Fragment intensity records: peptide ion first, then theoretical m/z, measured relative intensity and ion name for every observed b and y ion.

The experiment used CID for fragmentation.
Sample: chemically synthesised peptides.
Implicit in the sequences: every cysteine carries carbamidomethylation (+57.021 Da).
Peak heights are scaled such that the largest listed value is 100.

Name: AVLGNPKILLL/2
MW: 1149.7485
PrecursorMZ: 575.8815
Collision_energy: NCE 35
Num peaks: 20
171.113 2 b2
245.186 12 y2
284.197 4 b3
341.218 2 b4
358.270 2 y3
453.792 13 b9²⁺
455.261 16 b5
471.354 1 y4
490.829 22 y9²⁺
510.334 100 b10²⁺
540.363 2 y10²⁺
552.314 5 b6
680.409 2 b7
696.502 20 y6
793.493 8 b8
810.545 5 y7
867.566 14 y8
906.577 40 b9
980.650 13 y9
1019.661 21 b10

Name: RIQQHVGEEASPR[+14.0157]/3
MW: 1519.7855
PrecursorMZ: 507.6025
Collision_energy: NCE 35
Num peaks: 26
189.135 2 y1
222.632 8 y4²⁺
270.192 4 b2
286.187 5 y2
287.153 2 y5²⁺
332.188 77 b5²⁺
373.219 10 y3
381.722 49 b6²⁺
398.251 10 b3
410.233 17 b7²⁺
429.719 14 y8²⁺
444.257 24 y4
474.754 25 b8²⁺
498.249 10 y9²⁺
526.310 21 b4
539.275 24 b9²⁺
573.299 23 y5
574.794 11 b10²⁺
618.310 4 b11²⁺
626.307 5 y11²⁺
663.369 58 b5
682.849 2 y12²⁺
702.342 12 y6
759.363 100 y7
762.437 3 b6
858.432 13 y8

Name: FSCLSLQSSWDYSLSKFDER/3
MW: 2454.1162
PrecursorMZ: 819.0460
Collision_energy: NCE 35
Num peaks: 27
304.162 11 y2
395.138 7 b3
491.254 2 y8²⁺
508.222 7 b4
566.257 1 y4
572.785 3 y9²⁺
595.254 3 b5
630.299 2 y10²⁺
694.352 1 y5
708.339 5 b6
723.338 4 y11²⁺
766.854 14 y12²⁺
781.384 2 y6
810.370 38 y13²⁺
836.397 3 b7
874.400 33 y14²⁺
894.468 1 y7
923.429 3 b8
930.942 37 y15²⁺
974.458 100 y16²⁺
1010.461 1 b9
1031.000 41 y17²⁺
1076.488 11 b18²⁺
1111.015 27 y18²⁺
1141.010 1 b19²⁺
1144.563 2 y9
1154.531 8 y19²⁺

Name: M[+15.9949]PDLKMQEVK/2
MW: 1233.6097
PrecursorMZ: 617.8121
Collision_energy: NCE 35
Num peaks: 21
245.095 17 b2
246.181 42 y2
360.122 25 b3
366.675 8 b6²⁺
375.224 17 y3
438.255 25 y7²⁺
473.206 42 b4
495.225 17 b8²⁺
495.768 100 y8²⁺
503.282 33 y4
544.759 83 b9²⁺
601.301 75 b5
634.323 67 y5
732.342 8 b6
762.418 83 y6
860.400 33 b7
875.502 75 y7
989.443 67 b8
990.529 67 y8
1087.582 25 y9
1088.511 67 b9

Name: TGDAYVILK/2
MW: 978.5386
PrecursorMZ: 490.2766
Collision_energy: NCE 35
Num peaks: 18
147.113 3 y1
159.076 18 b2
260.197 14 y2
274.103 43 b3
318.210 2 y5²⁺
345.140 23 b4
373.281 22 y3
411.242 9 y7²⁺
439.753 2 y8²⁺
472.349 51 y4
508.204 9 b5
607.272 11 b6
635.413 76 y5
706.450 66 y6
720.356 12 b7
821.477 100 y7
833.440 13 b8
878.498 23 y8

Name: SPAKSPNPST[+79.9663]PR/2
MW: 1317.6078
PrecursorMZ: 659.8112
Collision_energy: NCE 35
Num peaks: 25
256.129 21 b3
272.172 100 y2
376.160 2 y6²⁺
384.224 31 b4
424.687 2 y7²⁺
433.722 4 b9²⁺
453.186 8 y3
468.203 6 y8²⁺
471.256 31 b5
524.229 1 b10²⁺
532.250 36 y9²⁺
540.218 4 y4
568.309 42 b6
572.755 11 b11²⁺
616.295 7 y11²⁺
637.271 83 y5
682.352 21 b7
751.313 16 y6
779.405 2 b8
848.366 51 y7
866.437 4 b9
935.398 48 y8
1047.451 31 b10
1063.493 10 y9
1144.503 1 b11

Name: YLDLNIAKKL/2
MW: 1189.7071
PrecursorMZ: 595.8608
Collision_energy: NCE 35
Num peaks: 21
260.197 28 y2
277.155 30 b2
343.732 5 y6²⁺
388.292 15 y3
392.182 56 b3
400.274 11 y7²⁺
457.787 37 y8²⁺
459.329 26 y4
505.266 7 b4
514.329 20 y9²⁺
530.313 37 b9²⁺
572.413 24 y5
619.309 10 b5
686.456 38 y6
732.393 19 b6
799.540 44 y7
803.430 16 b7
914.567 100 y8
931.525 15 b8
1027.651 5 y9
1059.620 5 b9

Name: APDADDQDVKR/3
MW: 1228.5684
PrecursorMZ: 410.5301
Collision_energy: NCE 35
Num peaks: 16
169.097 12 b2
175.119 4 y1
201.645 20 y3²⁺
284.124 4 b3
303.214 4 y2
323.188 20 y5²⁺
355.161 8 b4
380.701 24 y6²⁺
402.282 4 y3
438.215 16 y7²⁺
473.733 32 y8²⁺
528.236 4 b10²⁺
531.247 100 y9²⁺
579.773 32 y10²⁺
585.215 8 b6
828.301 4 b8